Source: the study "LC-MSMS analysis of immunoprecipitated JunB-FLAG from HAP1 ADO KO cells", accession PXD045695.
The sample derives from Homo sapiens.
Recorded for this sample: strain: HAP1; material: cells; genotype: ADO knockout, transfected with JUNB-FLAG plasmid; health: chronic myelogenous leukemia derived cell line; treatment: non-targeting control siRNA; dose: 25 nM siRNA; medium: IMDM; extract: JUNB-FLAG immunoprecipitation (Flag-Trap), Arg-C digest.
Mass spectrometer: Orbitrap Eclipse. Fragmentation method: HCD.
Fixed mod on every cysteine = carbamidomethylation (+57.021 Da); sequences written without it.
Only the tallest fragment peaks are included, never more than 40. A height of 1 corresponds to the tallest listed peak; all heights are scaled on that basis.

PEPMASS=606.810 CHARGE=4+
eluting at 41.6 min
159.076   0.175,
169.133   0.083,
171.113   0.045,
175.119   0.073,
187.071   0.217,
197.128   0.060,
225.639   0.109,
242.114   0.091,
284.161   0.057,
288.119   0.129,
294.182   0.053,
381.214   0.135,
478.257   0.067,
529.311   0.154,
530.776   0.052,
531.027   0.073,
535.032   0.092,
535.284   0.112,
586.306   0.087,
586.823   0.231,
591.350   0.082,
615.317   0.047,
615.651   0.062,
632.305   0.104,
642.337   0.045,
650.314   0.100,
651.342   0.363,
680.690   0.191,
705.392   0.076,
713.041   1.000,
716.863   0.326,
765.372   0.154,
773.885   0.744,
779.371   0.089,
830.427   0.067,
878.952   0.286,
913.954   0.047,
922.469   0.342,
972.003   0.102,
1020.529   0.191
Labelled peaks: a2 (159.076), int(PV-CO) (169.133), y1 (175.119), b2 (187.071), int(PV) (197.128), int(PVS) (284.161), b3 (288.119), int(PPV) (294.182), int(PPVS) (381.214), y8++ (529.311), y18++++ (535.032), y18++++ iso1 (535.284), y14+++ (586.306), y9++ (586.823), int(PPVSPI) (591.350), y15+++ (615.317), y15+++ iso1 (615.651), y10-H2O++ (642.337), b7-H2O (650.314), y10++ (651.342), y17+++ (680.690), y18+++ (713.041), y11++ (716.863), b8 (765.372), y12++ (773.885), y13++ (830.427), y14++ (878.952), y15-NH3++ (913.954), y15++ (922.469), y16++ (972.003), y17++ (1020.529)
ID: DATPPVSPINMEDQERIKVER (near certain, 99%)
Modifications: none; Molecular formula: C102H170N30O36S; Calculated monoisotopic mass: 2423.2115 Da; Protein's organism: Homo sapiens; Order not shown by the fragments: D1-A2, Q14-E20